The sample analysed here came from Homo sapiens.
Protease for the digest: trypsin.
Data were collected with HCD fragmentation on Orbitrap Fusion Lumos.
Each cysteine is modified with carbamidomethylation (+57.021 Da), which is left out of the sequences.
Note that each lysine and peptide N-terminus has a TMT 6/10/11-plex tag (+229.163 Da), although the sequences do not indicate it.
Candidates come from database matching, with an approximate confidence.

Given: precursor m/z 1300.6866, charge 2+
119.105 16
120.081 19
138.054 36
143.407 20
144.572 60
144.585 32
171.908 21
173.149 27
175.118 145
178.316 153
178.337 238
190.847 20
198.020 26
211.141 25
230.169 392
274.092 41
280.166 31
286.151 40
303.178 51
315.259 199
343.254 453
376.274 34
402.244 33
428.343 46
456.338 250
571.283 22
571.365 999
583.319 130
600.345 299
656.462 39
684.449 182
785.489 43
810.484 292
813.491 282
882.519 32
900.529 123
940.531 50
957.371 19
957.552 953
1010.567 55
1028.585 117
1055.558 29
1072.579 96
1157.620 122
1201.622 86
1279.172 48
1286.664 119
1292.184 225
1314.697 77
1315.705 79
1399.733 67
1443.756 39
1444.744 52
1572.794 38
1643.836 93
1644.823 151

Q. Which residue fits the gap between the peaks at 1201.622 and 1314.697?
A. Difference 113.075, in line with leucine or isoleucine (L/I) (residue mass 113.084).

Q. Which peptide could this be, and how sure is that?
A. LLDIESQEELEDFPLPTVQR
Certainty: high, 99%

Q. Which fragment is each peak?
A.
- 120.081: immonium F
- 175.118: y1
- 230.169: intact tag
- 286.151: y2-NH3
- 303.178: y2
- 315.259: a1
- 343.254: b1
- 402.244: y3
- 428.343: a2
- 456.338: b2
- 571.365: b3
- 583.319: y5-NH3
- 600.345: y5
- 684.449: b4
- 810.484: y7
- 813.491: b5
- 882.519: b6-H2O
- 900.529: b6
- 940.531: y8-NH3
- 957.552: y8
- 1010.567: b7-H2O
- 1028.585: b7
- 1055.558: y9-NH3
- 1072.579: y9
- 1157.620: b8
- 1201.622: y10
- 1286.664: b9
- 1292.184: parent-NH3(2+)
- 1314.697: y11
- 1315.705: y11 iso1
- 1399.733: b10
- 1443.756: y12
- 1572.794: y13
- 1643.836: b12

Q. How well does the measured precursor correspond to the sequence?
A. The expected m/z is 1300.6865, making the error +0.1 ppm.